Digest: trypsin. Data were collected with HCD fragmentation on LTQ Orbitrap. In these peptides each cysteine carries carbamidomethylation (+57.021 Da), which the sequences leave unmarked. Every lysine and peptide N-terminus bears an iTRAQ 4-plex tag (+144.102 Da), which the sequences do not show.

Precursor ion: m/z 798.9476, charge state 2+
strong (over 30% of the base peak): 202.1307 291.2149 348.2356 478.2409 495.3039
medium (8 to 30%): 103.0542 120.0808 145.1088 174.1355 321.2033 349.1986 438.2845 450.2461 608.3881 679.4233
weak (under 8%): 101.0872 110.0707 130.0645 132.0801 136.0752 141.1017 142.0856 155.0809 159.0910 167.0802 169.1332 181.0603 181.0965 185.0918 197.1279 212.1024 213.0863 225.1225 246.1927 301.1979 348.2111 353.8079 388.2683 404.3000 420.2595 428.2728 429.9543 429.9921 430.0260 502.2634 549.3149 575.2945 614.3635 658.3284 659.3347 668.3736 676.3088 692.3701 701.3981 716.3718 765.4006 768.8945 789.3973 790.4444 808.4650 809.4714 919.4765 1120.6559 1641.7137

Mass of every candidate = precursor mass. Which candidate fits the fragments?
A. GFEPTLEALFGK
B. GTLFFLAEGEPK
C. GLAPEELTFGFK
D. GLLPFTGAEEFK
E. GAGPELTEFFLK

A, that is, GFEPTLEALFGK. b and y ions matched to peaks: 10 for A, 3 for B, 4 for C, 3 for D and 3 for E.

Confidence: 99%
Assignments: 478.24 -> b3, 495.30 -> y3, 291.21 -> y1, 348.24 -> y2, 202.13 -> b1, 450.25 -> a3, 120.08 -> imm. F, 349.20 -> b2, 679.42 -> y5, 174.14 -> a1, 321.20 -> a2, 145.11 -> tag ion, 608.39 -> y4, 808.47 -> y6, 658.33 -> b5-H2O, 575.29 -> b4